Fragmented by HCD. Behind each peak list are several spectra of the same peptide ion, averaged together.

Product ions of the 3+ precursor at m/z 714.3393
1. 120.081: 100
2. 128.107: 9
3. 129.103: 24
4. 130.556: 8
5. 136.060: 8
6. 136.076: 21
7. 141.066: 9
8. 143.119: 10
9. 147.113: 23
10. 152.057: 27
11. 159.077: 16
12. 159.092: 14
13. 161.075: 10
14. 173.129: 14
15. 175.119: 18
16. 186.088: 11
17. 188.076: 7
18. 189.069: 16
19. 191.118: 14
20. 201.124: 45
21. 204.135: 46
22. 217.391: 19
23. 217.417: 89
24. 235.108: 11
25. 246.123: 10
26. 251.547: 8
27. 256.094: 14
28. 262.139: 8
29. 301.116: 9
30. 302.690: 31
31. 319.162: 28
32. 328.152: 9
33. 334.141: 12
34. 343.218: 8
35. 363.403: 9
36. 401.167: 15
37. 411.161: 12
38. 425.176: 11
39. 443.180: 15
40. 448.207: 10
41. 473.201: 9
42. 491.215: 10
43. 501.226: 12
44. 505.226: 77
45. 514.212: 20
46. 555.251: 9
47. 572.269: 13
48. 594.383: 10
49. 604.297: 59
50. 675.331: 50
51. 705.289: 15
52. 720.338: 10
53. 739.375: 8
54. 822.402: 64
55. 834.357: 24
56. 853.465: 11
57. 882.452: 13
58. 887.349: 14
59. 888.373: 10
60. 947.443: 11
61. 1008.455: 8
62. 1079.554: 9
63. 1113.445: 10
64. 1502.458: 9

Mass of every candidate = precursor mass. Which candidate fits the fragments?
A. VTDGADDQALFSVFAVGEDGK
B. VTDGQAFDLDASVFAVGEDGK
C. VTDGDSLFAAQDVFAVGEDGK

B (VTDGQAFDLDASVFAVGEDGK).

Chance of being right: 99%
What each peak is: Imm-F (120.081), y1-H2O (129.103), int AS-H2O (141.066), y1 (147.113), int AS (159.077), a2 (173.129), int GQ (186.088), b2 (201.124), y2 (204.135), int DGQ (301.116), y3 (319.162), int AFD (334.141), int VGED (401.167), y4 (448.207), int FDLD (491.215), b5 (501.226), y5 (505.226), b6 (572.269), y6 (604.297), y7 (675.331), y8 (822.402), b8 (834.357), b9 (947.443)